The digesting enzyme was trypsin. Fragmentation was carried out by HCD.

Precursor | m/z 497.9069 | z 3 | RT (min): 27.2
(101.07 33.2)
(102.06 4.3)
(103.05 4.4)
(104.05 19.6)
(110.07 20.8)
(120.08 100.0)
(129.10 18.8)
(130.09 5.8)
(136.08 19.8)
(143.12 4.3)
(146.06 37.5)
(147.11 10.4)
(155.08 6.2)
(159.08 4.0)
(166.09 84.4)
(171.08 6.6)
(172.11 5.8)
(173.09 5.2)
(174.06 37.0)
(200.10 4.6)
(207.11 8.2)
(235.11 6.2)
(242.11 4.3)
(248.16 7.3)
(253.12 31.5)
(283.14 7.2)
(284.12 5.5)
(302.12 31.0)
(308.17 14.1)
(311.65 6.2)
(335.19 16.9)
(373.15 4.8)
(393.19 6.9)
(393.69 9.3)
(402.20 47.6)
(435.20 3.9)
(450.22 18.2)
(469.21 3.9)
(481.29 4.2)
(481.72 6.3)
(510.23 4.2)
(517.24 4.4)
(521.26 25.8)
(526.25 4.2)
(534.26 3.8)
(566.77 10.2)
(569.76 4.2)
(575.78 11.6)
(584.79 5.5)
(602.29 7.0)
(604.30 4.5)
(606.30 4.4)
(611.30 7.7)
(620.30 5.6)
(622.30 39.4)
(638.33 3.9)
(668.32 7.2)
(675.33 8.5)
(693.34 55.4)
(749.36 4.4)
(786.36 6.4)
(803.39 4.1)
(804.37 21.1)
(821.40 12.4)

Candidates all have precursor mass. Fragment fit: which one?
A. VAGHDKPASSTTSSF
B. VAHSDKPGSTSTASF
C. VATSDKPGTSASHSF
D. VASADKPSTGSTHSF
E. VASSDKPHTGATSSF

The peptide is VAHSDKPGSTSTASF (B).

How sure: 99%
Fragment ions: 166.09 y1+, 253.12 y2+, 308.17 b3+, 510.23 b5+, 638.33 b6+, 534.26 b11++, 584.79 b12++, 620.30 b13++, 235.11 y2-H2O+, 575.78 b12-H2O++, 611.30 b13-H2O++, 143.12 a2+, 242.11 internal PGS, 110.07 H immonium, 120.08 F immonium